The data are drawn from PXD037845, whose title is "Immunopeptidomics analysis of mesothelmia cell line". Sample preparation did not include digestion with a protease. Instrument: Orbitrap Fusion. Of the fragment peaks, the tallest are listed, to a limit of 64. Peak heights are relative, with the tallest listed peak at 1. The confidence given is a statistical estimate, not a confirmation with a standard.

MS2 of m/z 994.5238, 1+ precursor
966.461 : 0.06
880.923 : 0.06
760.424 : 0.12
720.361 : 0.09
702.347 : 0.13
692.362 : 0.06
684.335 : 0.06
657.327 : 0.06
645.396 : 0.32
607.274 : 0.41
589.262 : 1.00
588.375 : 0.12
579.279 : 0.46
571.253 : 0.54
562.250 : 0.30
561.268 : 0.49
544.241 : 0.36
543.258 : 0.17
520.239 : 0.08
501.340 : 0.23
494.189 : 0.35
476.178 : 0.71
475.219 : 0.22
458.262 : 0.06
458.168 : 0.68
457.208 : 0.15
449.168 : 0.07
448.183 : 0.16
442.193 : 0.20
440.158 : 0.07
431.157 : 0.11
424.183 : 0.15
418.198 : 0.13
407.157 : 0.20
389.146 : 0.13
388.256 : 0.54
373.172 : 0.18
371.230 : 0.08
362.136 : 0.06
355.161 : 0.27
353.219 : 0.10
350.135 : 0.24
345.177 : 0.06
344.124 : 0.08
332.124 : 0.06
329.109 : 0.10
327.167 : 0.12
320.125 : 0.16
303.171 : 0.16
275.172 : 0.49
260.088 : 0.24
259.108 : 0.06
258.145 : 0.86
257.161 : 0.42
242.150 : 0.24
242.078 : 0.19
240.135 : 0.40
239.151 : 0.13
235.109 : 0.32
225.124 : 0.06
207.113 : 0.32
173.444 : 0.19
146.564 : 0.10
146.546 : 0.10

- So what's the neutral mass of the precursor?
  The value is 993.517 Da, the product of (m/z − 1.00728) and 1.

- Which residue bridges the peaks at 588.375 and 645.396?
  Gap: 57.021 | Match: glycine (G) | Residue mass: 57.021

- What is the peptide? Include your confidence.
  * SFDGSLIQK (99%)

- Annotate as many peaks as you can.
  275.172	y2
388.256	y3
501.340	y4
588.375	y5
645.396	y6
760.424	y7
235.109	b2
350.135	b3
407.157	b4
494.189	b5
607.274	b6
720.361	b7
257.161	y2-H2O
389.146	b4-H2O
476.178	b5-H2O
589.262	b6-H2O
702.347	b7-H2O
207.113	a2
579.279	a6
692.362	a7
240.135	internal-GSL-H2O
242.078	internal-DGS-H2O
258.145	internal-GSL
260.088	internal-DGS
320.125	internal-FDG
371.230	internal-GSLI
373.172	internal-DGSL